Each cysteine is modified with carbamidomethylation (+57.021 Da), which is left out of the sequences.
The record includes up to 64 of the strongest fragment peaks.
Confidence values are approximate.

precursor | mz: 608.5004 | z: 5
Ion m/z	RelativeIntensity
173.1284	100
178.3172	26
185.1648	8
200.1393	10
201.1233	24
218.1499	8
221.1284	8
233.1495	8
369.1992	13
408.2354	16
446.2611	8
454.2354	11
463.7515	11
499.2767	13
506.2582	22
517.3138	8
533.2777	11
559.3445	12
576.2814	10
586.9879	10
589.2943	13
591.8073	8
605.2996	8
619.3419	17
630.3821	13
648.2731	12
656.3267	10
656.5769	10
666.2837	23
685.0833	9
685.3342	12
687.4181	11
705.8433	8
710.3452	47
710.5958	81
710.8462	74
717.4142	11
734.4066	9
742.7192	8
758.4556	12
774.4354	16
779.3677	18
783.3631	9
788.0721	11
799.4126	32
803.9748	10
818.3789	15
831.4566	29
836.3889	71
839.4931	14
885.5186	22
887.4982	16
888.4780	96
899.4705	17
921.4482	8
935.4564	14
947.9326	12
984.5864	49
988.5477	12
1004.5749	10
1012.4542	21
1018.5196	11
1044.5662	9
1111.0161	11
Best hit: SITDMEHGEQISIPGRDIDEPVLHHGR, probability 90%
PTMs: none | Molecular formula: C128H204N40O44S | Precursor mass error: -0.6 ppm | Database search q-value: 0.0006
Fragment annotation: 173.1284 = a2, 201.1233 = b2, 369.1992 = y3, 408.2354 = y7^2+, 463.7515 = y8-H2O^2+, 506.2582 = y4, 533.2777 = y14^3+, 619.3419 = y5, 788.0721 = y21^3+, 799.4126 = y14^2+, 899.4705 = y16^2+

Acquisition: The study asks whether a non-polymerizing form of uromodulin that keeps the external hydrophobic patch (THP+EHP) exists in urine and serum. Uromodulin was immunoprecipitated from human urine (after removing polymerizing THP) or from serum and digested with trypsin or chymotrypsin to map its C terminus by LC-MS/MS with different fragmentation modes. Experimental condition: organism: Homo sapiens; method: Orbitrap Fusion Lumos, trypsin digest, EThcD. The proteins had been digested by trypsin. Frag. method: HCD.